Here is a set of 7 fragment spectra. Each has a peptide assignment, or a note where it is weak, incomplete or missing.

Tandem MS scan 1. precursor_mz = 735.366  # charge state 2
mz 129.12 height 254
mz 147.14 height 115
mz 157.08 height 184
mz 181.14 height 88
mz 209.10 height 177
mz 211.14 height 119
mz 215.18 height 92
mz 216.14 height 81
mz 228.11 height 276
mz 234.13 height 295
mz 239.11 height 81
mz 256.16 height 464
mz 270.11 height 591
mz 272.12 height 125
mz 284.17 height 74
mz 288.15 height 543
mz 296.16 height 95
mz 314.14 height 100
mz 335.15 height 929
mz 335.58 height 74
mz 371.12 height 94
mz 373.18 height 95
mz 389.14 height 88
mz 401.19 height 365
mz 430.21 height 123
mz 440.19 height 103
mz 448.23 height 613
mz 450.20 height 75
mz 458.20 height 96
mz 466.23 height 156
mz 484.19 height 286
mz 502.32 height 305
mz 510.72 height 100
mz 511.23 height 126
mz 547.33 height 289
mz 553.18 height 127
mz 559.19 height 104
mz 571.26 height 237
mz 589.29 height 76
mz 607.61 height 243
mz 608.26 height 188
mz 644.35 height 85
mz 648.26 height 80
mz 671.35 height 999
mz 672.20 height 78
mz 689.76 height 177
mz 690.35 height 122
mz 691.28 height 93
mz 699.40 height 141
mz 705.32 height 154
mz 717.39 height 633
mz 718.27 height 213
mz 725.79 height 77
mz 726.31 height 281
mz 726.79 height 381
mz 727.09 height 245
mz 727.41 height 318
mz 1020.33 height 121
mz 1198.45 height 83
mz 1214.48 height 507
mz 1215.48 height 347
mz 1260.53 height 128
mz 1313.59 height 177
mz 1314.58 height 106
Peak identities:
a1 129.12
y1-H2O 157.08
a2 228.11
b2-NH3 239.11
b2 256.16
y2 272.12
b3-H2O 335.15
b4 450.20
y8²⁺ 510.72
b5 547.33
y9²⁺ 559.19
b6 644.35
p-H2O²⁺ 726.79
y8 1020.33
b10 1198.45
y10 1214.48
y10 M+1 1215.48
y11 1313.59
y11 M+1 1314.58
ID: RVPPPPPC[+57.0215]C[+57.0215]HPR - 0.99

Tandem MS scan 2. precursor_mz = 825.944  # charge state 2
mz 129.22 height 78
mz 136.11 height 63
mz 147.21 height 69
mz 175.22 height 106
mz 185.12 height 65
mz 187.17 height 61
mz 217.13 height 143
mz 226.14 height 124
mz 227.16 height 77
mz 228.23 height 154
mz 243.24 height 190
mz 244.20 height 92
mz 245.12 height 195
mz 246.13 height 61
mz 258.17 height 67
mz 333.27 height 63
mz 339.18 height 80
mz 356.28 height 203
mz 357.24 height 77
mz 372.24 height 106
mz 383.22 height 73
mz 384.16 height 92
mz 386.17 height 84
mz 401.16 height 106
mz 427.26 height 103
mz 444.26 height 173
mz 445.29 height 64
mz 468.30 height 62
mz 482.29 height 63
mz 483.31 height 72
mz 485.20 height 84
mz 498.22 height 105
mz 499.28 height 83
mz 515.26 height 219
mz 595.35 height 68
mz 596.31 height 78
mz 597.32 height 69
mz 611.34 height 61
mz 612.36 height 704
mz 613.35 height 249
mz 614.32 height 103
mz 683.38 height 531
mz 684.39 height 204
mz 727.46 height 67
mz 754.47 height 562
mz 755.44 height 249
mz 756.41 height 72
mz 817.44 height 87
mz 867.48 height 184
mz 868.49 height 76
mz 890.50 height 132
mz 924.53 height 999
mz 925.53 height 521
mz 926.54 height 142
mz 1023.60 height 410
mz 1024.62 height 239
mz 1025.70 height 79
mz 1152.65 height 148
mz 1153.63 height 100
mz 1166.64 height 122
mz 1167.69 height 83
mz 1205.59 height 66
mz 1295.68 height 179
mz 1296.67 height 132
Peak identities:
y1 175.22
b2 228.23
y2 246.13
b3-NH3 339.18
b3 356.28
y4-NH3 427.26
y4 444.26
y4 M+1 445.29
b4-NH3 468.30
b4 485.20
y5-NH3 498.22
y5 515.26
y6-NH3 595.35
b5-NH3 611.34
y6 612.36
y6 M+1 613.35
y7 683.38
y7 M+1 684.39
b6 727.46
y8 754.47
y8 M+1 755.44
y9 867.48
y9 M+1 868.49
y10 924.53
y10 M+1 925.53
y11 1023.60
y11 M+1 1024.62
y12 1166.64
y12 M+1 1167.69
y13 1295.68
y13 M+1 1296.67
ID: INQEE[+14.0157]VGLAAPAPTAR - 0.45; INQE[+14.0157]EVGLAAPAPTAR - 0.40
Same sequence; the site is what is uncertain.

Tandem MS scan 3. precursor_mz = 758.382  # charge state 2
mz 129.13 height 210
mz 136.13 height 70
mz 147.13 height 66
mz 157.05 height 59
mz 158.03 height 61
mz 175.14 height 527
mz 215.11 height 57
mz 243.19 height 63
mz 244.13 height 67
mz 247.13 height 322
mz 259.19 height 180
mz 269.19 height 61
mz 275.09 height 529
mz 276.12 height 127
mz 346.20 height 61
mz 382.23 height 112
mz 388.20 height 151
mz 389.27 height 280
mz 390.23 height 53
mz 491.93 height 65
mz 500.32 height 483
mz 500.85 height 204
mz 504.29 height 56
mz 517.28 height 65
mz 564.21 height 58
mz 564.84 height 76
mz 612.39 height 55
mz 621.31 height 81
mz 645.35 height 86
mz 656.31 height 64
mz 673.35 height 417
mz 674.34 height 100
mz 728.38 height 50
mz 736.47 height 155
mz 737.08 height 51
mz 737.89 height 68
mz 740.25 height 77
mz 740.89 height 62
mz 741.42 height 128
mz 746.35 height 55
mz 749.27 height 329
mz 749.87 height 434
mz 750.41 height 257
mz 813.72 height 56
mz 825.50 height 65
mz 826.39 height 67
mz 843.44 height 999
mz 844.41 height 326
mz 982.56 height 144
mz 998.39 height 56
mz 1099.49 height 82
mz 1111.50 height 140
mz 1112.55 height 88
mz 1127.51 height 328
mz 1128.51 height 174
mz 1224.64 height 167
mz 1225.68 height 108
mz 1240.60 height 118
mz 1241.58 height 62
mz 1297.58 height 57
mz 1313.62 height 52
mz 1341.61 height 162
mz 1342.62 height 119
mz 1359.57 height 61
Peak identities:
y1-H2O 157.05
y1-NH3 158.03
y1 175.14
a2 247.13
y2-NH3 259.19
b2 275.09
b3 388.20
y3 389.27
y3 M+1 390.23
y9²⁺ or y4-H2O 500.32
b4 517.28
y10²⁺ 564.84
a5 645.35
b5-NH3 656.31
b5 673.35
b5 M+1 674.34
y7-H2O 728.38
y7 746.35
p-H2O²⁺ 749.87
y8-H2O 825.50
y8-NH3 826.39
y8 843.44
y8 M+1 844.41
y9-NH3 982.56
b9 998.39
a10 1099.49
y10-NH3 1111.50
y10-NH3 M+1 1112.55
b10 1127.51
y11-NH3 1224.64
y11-NH3 M+1 1225.68
b11 1240.60
a12 1313.62
b12 1341.61
b12 M+1 1342.62
ID: ME[+14.0157]LERPGGNEITR - 0.90

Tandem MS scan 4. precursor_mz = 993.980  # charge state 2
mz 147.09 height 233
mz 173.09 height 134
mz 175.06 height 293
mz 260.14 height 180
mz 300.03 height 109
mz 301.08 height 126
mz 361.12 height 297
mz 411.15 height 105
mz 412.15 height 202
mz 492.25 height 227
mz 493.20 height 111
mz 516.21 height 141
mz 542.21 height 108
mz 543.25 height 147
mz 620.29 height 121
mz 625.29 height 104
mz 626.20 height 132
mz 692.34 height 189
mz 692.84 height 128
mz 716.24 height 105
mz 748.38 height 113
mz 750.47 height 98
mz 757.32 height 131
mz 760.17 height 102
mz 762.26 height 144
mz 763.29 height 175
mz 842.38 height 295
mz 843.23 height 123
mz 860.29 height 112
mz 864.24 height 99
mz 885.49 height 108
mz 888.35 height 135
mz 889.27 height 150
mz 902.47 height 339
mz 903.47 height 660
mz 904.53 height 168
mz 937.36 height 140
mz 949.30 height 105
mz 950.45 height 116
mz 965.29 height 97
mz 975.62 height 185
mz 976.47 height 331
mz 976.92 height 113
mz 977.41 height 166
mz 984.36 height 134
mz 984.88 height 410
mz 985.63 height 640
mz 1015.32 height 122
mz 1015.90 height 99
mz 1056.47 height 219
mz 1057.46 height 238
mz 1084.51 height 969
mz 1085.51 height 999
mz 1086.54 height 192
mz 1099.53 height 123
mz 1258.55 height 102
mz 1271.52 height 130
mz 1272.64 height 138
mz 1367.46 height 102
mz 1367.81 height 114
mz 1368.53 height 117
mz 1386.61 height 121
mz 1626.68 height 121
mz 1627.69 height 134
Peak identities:
y1 147.09
y2 260.14
y3 361.12
y4 492.25
y5 620.29
y12²⁺ 692.34
b14²⁺ 748.38
b7 760.17
a8 860.29
y8-H2O 885.49
b8 888.35
y8 903.47
y8 M+1 904.53
y17²⁺ 950.45
p-H2O²⁺ 984.88
a10 1056.47
b10 1084.51
y10 1099.53
b13 1367.46
b15 1626.68
y14 1627.69
ID: SGQSEDRQPVPGQ[+0.9840]QMTLK - 0.90

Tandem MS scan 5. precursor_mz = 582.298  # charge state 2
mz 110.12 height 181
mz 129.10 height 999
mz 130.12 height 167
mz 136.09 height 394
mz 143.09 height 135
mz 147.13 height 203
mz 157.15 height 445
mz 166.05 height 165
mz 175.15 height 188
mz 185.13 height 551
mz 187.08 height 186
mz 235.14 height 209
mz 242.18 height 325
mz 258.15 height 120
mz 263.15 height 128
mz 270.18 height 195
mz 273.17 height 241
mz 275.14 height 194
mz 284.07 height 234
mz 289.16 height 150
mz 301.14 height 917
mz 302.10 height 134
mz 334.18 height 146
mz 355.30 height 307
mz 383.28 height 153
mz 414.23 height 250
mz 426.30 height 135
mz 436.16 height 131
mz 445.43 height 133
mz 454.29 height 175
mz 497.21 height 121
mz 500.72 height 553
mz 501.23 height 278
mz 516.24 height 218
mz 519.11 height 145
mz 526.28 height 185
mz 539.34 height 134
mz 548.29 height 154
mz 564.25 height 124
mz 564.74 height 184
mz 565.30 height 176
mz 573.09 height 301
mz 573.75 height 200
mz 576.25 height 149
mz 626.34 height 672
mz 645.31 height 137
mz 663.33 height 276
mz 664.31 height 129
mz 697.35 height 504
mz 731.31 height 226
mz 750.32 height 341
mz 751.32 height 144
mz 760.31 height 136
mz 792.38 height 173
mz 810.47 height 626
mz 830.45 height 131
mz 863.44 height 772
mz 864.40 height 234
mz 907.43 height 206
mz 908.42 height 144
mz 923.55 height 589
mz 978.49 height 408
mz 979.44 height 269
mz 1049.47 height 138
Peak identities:
H immonium 110.12
y1-H2O 129.10
y1 147.13
y2-NH3 258.15
a2 273.17
y2 275.14
b2 301.14
b3 414.23
y8²⁺ 500.72
b4 501.23
y4 548.29
p-H2O²⁺ 573.09
y5-H2O 645.31
y5 663.33
y5 M+1 664.31
y6 750.32
y6 M+1 751.32
y7 863.44
y7 M+1 864.40
ID: YHLSDLC[+57.0215]KK - 0.99

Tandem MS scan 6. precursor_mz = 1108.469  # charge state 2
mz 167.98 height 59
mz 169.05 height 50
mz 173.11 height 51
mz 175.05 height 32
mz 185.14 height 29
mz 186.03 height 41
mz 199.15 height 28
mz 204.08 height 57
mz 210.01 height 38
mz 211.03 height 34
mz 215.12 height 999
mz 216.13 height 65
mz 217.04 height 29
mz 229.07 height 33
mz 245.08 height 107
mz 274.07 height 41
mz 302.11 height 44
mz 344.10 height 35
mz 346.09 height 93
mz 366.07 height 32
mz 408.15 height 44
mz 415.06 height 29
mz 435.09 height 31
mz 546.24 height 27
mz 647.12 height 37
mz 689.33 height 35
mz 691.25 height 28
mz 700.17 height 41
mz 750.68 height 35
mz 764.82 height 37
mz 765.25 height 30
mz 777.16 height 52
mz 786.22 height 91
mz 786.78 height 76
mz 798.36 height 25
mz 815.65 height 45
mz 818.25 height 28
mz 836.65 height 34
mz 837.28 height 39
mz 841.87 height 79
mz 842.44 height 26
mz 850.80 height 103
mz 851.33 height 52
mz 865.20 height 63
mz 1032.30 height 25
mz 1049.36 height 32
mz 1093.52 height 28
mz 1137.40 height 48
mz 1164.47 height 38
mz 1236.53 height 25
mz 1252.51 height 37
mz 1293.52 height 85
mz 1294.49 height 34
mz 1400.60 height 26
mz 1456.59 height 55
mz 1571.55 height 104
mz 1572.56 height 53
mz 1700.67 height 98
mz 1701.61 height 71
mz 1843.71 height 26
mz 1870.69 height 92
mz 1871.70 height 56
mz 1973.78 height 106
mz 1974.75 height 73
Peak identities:
b2 173.11
y2 215.12
b3-H2O 302.11
y3 346.09
b4 435.09
b5-H2O 546.24
b6-H2O 689.33
b13²⁺ 786.22
b7-H2O 818.25
b14²⁺ 850.80
b9 1049.36
b10 1164.47
b11 1293.52
b11 M+1 1294.49
b12 1456.59
b13 1571.55
b13 M+1 1572.56
b14 1700.67
b14 M+1 1701.61
b16 1870.69
b16 M+1 1871.70
a17 1973.78
ID: ATFDEE[+14.0157]EGRDEYDEVAMPV - 0.65; ATFDEEE[+14.0157]GRDEYDEVAMPV - 0.10; ATFDE[+14.0157]EEGRDEYDEVAMPV - 0.10
Same sequence; the site is what is uncertain.

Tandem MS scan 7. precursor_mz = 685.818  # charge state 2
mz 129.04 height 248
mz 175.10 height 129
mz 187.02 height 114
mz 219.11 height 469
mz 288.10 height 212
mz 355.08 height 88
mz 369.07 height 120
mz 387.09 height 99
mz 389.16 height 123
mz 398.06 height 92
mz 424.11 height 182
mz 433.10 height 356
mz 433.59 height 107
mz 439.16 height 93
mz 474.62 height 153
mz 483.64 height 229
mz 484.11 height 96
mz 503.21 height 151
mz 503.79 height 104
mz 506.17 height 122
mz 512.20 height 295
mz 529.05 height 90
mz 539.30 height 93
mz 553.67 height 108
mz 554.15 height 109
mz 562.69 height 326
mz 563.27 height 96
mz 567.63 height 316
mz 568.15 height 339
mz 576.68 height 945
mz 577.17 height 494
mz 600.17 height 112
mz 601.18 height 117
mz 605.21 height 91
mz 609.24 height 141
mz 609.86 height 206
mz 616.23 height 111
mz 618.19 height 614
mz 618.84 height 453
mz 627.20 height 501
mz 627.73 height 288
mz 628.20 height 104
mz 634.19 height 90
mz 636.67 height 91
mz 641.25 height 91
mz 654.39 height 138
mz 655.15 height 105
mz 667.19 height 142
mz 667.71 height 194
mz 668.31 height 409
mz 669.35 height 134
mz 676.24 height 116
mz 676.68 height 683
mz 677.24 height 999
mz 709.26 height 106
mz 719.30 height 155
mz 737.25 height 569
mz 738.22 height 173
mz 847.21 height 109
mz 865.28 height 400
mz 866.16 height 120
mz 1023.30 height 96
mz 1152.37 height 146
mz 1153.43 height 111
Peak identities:
y2 219.11
b3-H2O 355.08
y4-H2O 387.09
b7²⁺ 433.10
y5 506.17
b4-NH3 512.20
b4 529.05
b10²⁺ 576.68
b5 600.17
y6-H2O 616.23
b11²⁺ 627.20
y6 634.19
p-H2O²⁺ 677.24
b6-H2O 719.30
b6 737.25
b6 M+1 738.22
b7-H2O 847.21
b7 865.28
b7 M+1 866.16
b9 1023.30
b10 1152.37
b10 M+1 1153.43
ID: EQDRAHQTGETV - 0.99

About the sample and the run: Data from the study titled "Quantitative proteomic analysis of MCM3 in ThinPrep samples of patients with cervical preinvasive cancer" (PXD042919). This sample is of Homo sapiens origin. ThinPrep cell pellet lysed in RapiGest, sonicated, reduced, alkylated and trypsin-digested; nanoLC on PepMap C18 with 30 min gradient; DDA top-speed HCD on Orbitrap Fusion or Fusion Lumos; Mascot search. Protein digestion was performed with trypsin. Fragments were measured at unit resolution, so match them within 0.5 m/z.